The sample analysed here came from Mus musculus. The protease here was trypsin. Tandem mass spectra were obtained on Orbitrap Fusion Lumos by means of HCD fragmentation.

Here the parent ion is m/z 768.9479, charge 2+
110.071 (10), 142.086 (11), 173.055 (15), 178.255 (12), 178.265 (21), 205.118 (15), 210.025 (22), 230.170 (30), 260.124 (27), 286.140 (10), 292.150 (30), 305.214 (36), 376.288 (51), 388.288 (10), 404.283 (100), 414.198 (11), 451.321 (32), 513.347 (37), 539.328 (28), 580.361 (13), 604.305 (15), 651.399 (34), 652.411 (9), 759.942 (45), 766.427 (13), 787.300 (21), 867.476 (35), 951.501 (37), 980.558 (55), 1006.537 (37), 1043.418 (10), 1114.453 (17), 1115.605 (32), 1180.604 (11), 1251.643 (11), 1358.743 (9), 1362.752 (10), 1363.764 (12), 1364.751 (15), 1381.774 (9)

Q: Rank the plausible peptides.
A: (tmtpro)-VH(ox)LTDAEK(tmtpro) (90%)

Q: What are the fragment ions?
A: 110.071 (imm(H)); 305.214 (whole tag); 376.288 (a1); 404.283 (b1); 451.321 (y1); 539.328 (b2-H2O); 580.361 (y2); 651.399 (y3); 652.411 (b3-H2O); 759.942 (precursor-H2O(2+)); 766.427 (y4); 867.476 (y5); 980.558 (y6); 1115.605 (y7-H2O)

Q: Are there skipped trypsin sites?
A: Count: 0.

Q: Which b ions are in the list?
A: b1.

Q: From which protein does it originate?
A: Hemoglobin subunit beta-2 (Hbb-b2, P02089), residues 2 to 9; it is shared, with other genes numbering 7.